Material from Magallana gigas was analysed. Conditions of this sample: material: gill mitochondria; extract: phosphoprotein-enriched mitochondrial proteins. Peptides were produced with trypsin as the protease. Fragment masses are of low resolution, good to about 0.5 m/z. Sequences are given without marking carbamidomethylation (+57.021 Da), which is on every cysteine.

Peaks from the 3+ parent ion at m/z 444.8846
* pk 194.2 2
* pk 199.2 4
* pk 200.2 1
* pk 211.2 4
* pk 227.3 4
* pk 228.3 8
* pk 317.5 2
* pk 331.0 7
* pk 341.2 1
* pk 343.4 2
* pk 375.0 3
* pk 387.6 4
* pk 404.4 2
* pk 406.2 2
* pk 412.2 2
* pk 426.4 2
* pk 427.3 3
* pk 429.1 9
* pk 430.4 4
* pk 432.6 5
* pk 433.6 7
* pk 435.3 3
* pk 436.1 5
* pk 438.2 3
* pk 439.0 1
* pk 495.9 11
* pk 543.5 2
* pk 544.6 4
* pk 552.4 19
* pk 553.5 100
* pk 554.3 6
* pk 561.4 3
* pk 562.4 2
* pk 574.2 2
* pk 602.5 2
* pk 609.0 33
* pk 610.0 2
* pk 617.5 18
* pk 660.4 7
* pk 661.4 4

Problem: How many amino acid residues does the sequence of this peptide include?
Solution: 11 residues long.

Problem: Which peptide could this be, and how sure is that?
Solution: VQDLEDNDKTR - 0.99

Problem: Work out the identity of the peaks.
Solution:
- b2+, 228.3
- b4-H2O+, 438.2
- y8++, 495.9
- y9++, 553.5
- y10++, 617.5

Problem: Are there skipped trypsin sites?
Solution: 1 found, after K9.

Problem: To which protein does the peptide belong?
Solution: Mitochondrial fission factor-like protein B (CGI_10003608, K1QJ41), residues 579 to 589; number of other genes with the same peptide: 4.

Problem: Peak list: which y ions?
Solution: y8, y9 and y10.

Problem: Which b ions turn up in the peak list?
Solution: b2.